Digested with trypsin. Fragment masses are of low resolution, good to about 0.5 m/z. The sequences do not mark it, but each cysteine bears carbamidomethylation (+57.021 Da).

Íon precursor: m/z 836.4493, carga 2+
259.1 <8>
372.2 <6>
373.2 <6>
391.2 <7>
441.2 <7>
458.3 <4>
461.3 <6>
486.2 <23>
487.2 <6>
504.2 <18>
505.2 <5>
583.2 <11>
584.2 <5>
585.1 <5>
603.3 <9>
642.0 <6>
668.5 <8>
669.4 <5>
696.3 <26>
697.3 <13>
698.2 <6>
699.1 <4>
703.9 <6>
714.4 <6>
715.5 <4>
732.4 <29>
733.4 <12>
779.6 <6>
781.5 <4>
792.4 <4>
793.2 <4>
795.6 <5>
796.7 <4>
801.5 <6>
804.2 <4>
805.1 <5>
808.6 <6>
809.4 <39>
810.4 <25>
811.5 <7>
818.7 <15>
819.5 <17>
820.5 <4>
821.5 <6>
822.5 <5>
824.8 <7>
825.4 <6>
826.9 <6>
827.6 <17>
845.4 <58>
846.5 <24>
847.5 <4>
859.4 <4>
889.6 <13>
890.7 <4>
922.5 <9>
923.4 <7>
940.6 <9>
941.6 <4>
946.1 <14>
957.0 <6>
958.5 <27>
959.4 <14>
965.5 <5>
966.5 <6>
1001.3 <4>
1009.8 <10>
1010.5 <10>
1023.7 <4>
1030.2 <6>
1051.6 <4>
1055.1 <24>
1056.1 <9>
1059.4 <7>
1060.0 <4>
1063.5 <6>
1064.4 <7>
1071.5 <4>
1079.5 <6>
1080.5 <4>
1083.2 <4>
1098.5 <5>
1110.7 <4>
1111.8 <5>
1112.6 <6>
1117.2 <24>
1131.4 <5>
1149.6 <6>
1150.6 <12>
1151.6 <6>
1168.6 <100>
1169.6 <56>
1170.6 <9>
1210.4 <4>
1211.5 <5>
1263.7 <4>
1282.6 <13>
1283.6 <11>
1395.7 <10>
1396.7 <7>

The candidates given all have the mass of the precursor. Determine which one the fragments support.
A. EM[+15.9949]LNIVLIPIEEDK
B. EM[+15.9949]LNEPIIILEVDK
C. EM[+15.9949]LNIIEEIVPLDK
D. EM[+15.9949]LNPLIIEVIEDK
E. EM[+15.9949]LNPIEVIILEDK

Answer: D

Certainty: high
Peak assignments:
y10 or b10	1168.6
y7	845.4
b7-18	809.4
y6	732.4
y8	958.5
b6-18	696.3
b7-18+i	810.4
y7+i	846.5
b4-18 or y4-18	486.2
b4 or y4	504.2
precursor-18(2+)	827.6
y8+i	959.4
y11	1282.6
b10-18 or y10-18	1150.6
y6+i	733.4
b5-18	583.2
y11+i	1283.6
y12	1395.7
y5	603.3
b8	940.6
b8-18	922.5
b2-18	259.1
y12+i	1396.7
y3	391.2
b3-18	372.2
y9	1071.5
b11-18	1263.7
b8+i	941.6